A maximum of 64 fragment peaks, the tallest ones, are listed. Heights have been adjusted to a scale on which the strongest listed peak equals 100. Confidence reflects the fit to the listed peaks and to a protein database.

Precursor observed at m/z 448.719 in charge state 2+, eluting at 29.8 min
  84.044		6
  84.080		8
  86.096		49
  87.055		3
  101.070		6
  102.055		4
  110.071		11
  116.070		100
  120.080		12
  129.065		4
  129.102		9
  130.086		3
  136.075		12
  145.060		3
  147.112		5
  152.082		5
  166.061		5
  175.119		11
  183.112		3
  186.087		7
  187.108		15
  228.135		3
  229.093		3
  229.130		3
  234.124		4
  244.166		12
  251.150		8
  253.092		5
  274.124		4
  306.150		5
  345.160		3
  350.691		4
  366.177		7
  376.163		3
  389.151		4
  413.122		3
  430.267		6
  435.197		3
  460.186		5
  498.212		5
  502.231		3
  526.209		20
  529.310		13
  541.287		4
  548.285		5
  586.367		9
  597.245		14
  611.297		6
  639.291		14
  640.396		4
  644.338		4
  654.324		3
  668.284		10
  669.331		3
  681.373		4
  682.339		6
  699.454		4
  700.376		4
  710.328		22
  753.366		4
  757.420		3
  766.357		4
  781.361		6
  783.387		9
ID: IHDC[Carbamidomethyl]LAAP
Confidence in the match: 0.99
PTMs: carbamidomethylation on C4
Monoisotopic mass: 895.4222 Da
Matched intensity: 53%
Cleavages seen: 6 of 7
Protein: Replication factor C subunit 2, putative (TGME49_237110, A0A125YUA5)
Position in protein: 350-357
Organism: Toxoplasma gondii
Order taken from the database: I1-H2
Assigned peaks: 86.10 -> Imm-L/I, 110.07 -> Imm-H, 116.07 -> y1, 187.11 -> y2, 251.15 -> b2, 253.09 -> int. HD, 274.12 -> int. C[Carbamidomethyl]L, 345.16 -> int. C[Carbamidomethyl]LA, 366.18 -> b3, 389.15 -> int. DC[Carbamidomethyl]L, 413.12 -> int. HDC[Carbamidomethyl], 460.19 -> int. DC[Carbamidomethyl]LA, 498.21 -> a4, 526.21 -> b4, 611.30 -> a5, 639.29 -> b5, 710.33 -> b6, 753.37 -> a7, 781.36 -> b7

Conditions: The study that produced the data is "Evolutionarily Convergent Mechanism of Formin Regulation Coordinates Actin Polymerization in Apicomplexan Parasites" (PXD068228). organism=Toxoplasma gondii ME49. Conditions of this sample: strain: ME49; extract: in-gel tryptic digest. The proteins had been digested by trypsin. The experiment used Orbitrap Eclipse as its mass spectrometer.